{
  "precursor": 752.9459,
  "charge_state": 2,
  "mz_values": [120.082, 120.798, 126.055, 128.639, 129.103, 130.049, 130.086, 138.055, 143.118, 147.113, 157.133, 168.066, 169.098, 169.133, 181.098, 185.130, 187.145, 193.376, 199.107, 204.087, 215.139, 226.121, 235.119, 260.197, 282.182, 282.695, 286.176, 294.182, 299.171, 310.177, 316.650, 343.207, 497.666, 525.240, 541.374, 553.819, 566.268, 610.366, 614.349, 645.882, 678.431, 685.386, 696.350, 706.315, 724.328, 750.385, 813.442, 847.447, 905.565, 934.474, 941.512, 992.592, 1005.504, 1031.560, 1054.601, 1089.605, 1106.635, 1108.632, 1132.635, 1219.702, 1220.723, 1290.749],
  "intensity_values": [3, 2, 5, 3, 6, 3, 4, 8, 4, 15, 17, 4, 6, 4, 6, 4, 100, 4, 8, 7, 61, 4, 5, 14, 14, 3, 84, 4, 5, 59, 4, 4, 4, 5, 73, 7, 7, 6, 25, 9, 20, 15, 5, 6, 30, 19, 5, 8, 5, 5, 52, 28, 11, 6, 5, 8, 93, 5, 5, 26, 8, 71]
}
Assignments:
y1 147.113
y2 260.197
y5 541.374
y6 678.431
y8 905.565
y9 992.592
y10 1106.635
y10++ 553.819
y11 1219.702
y11++ 610.366
y12 1290.749
y12++ 645.882
b2 215.139
b3 286.176
y1-H2O 129.103
y1-NH3 130.086
y10-NH3 1089.605
b12-H2O++ 614.349
a2 187.145
IA-CO internal 157.133
PA internal 169.098
IA internal 185.130
HP internal 235.119
PAI internal 282.182
AIN internal 299.171
Assignment: TIAINSNLHPAIIK 99%
PTMs: none
Formula: C68H117N19O19
Precursor mass error: -0.0 ppm
Explained intensity: 67%
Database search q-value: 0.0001
Measured neutral mass: 1503.877 Da
Order not shown by the fragments: T1-I2, N7-L8, P10-I12

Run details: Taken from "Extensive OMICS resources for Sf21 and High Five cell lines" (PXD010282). Species in the dataset: Spodoptera frugiperda and Trichoplusia ni. The sample: strain: High Five; material: cells; extract: tryptic peptides, high pH reversed-phase prefractionated; method: MaxQuant Andromeda peak list, HCD FTMS. Digested with trypsin. The peak lists were processed by MaxQuant, which moves fragments of known charge to their 1+ m/z.